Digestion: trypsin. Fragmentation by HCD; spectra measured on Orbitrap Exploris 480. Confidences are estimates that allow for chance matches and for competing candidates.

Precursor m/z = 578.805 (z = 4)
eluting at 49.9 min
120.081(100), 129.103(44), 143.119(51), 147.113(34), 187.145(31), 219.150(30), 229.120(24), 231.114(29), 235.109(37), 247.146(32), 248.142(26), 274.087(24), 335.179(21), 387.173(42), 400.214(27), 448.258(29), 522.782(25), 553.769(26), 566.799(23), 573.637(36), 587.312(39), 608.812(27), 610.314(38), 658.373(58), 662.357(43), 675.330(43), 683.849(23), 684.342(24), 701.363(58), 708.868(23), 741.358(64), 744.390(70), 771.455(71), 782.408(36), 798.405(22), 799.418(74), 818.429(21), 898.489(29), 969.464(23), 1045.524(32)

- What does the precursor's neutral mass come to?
  Taking the proton mass 1.00728 off the m/z and then multiplying by 4 gives 2311.191 Da.

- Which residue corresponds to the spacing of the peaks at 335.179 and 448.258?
  The peaks are 113.079 apart, matching leucine or isoleucine (L/I) with residue mass 113.084.

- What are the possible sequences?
  QFSNKIIDFSSFVHDVLGMK
Estimated probability: 0.99
Also possible: -

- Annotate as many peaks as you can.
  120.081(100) imm(F), 129.103(44) y1-H2O, 143.119(51) ?, 147.113(34) y1, 187.145(31) ?, 219.150(30) internal FV-CO, 229.120(24) internal ID, 231.114(29) ?, 235.109(37) internal FS, 247.146(32) internal FV, 248.142(26) a2, 274.087(24) ?, 335.179(21) y3, 387.173(42) ?, 400.214(27) y7++, 448.258(29) y4, 522.782(25) ?, 553.769(26) ?, 566.799(23) y10++, 573.637(36) ?, 587.312(39) ?, 608.812(27) ?, 610.314(38) y11++, 658.373(58) ?, 662.357(43) y6, 675.330(43) y12-NH3++, 683.849(23) y12++, 684.342(24) ?, 701.363(58) b6-NH3, 708.868(23) ?, 741.358(64) y13++, 744.390(70) ?, 771.455(71) ?, 782.408(36) ?, 798.405(22) ?, 799.418(74) y7, 818.429(21) ?, 898.489(29) y8, 969.464(23) ?, 1045.524(32) ?